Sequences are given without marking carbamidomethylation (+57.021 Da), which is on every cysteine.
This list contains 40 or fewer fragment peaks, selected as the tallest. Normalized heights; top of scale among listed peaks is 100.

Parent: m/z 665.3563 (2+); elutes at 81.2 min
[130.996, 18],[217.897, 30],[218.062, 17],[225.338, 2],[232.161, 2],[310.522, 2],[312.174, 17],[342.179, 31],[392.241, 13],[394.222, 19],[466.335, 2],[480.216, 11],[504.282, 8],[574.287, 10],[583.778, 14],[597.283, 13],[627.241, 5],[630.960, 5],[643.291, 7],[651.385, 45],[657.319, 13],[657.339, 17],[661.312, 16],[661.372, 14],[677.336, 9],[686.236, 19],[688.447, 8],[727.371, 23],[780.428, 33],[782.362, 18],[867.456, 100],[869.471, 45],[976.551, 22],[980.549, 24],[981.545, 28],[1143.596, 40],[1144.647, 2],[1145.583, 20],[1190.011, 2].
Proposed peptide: SVYLSELYSLR
Chance of being right: 99%
Modifications: none; Elemental formula: C61H96N14O19; Mass error: +0.3 ppm; Intensity explained: 39%; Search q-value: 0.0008; Protein match: Probable NADH-ubiquinone oxidoreductase C3A11.07, mitochondrial (SPAC3A11.07, O14121); Protein positions: 519-529; Protein's organism: Schizosaccharomyces pombe; Stretches of unproven order: S1-V2, L7-R11
What each peak is:
867.456 y7
651.385 y5
1143.596 y9
780.428 y6
981.545 y8 isotope
980.549 y8
661.312 b6-H2O

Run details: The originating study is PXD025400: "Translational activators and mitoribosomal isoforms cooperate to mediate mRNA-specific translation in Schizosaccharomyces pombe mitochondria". organism=Schizosaccharomyces pombe 927. Recorded for this sample: material: mitochondria; extract: anti-cMyc immunoprecipitate. Digestion was done with trypsin. The instrument was timsTOF Pro.